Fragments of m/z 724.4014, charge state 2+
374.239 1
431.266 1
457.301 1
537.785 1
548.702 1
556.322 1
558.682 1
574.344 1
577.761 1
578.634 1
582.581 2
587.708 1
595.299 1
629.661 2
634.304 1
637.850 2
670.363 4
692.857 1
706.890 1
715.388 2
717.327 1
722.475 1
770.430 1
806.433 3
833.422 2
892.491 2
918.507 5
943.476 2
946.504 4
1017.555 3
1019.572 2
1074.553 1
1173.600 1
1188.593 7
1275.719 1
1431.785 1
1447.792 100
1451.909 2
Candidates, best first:
#1 RAASVANYLAGGGIK 99%
Calculated mass: 1446.7943 Da
Precursor error: -4.2 ppm
Bond coverage: 7 of 14
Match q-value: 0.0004
Neutral mass: 1446.788 Da
Residues the ladder does not order: R1-A6, I14-K15
Peak annotations: y4 at 374.239, y5 at 431.266, b11++ at 537.785, b6 at 556.322, y14-NH3++ at 637.850, b7 at 670.363, prec-H2O++ at 715.388, b8 at 833.422, y9 at 892.491, b9 at 946.504, b10 at 1017.555, b11 at 1074.553, b13 at 1188.593, prec at 1447.792

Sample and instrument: For digestion, trypsin was used. MS used: timsTOF Pro.